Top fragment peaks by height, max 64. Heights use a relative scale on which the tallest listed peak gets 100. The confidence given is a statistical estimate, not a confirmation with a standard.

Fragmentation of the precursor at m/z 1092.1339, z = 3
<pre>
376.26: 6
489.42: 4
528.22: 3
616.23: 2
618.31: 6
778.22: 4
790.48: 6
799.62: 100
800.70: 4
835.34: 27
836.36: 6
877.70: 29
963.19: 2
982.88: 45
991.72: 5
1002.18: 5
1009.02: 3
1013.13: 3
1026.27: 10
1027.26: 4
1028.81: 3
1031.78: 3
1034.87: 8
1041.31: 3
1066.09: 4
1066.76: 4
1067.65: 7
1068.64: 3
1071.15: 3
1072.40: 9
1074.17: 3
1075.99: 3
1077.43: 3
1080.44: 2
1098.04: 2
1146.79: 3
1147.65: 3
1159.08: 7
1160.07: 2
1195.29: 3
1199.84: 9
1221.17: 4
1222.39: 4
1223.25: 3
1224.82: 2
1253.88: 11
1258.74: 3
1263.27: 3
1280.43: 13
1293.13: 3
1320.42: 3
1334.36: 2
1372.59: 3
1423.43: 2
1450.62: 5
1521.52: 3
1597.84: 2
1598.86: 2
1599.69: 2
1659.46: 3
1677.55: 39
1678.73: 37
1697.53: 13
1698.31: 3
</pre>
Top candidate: [Acetyl]-M[Oxidation]EDSMDMDMS[Phospho]PLRPQNYLFGC[Carbamidomethyl]ELK[TMT6plex]
Posterior probability: 30%
Runners-up: [Acetyl]-MEDSM[Oxidation]DMDMS[Phospho]PLRPQNYLFGC[Carbamidomethyl]ELK[TMT6plex] (prob. 30%); [Acetyl]-MEDSMDM[Oxidation]DMS[Phospho]PLRPQNYLFGC[Carbamidomethyl]ELK[TMT6plex] (prob. 20%); [Acetyl]-MEDSMDMDM[Oxidation]S[Phospho]PLRPQNYLFGC[Carbamidomethyl]ELK[TMT6plex] (prob. 5%)
From protein: Nucleophosmin (NPM1, P06748); Residues: 1-24; Protein's organism: Homo sapiens; Measured neutral mass: 3273.380 Da
Fragment matches (top candidate): 799.62: y11++, 982.88: y14++, 1677.55: b13, 1678.73: b13 iso1, 877.70: y12++, 835.34: y5, 1280.43: b21-H3PO4++, 1199.84: b20-H3PO4++, 618.31: y3, 790.48: b13-H3PO4++, 836.36: y5 iso1, 376.26: y1, 1066.09: y15++, 489.42: y2, 1041.31: b17-H3PO4++, 1009.02: b16++, 1263.27: y19-H3PO4++, 1258.74: y8, 1013.13: b8, 1521.52: b12, 1597.84: y11, 1098.04: b18-H3PO4++, 1423.43: b12-H3PO4, 1598.86: y11 iso1

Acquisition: Biological source: Homo sapiens. Nuclear/cytosolic fractionation; LysC/trypsin digestion, TMT labelling and pooling, Fe-NTA phosphopeptide enrichment, high-pH reversed-phase fractionation (6 fractions); nanoLC on Accucore150 C18, Orbitrap Fusion Lumos, SPS-MS3 TMT. Recorded for this sample: strain: HEK293T; material: cells; extract: phosphopeptide enrichment (Fe-NTA); fraction: 5. The sample was digested using trypsin. Peptides were fragmented with CID and the spectra were recorded on Orbitrap Fusion Lumos. Expect fragment mass errors of up to 0.5 m/z.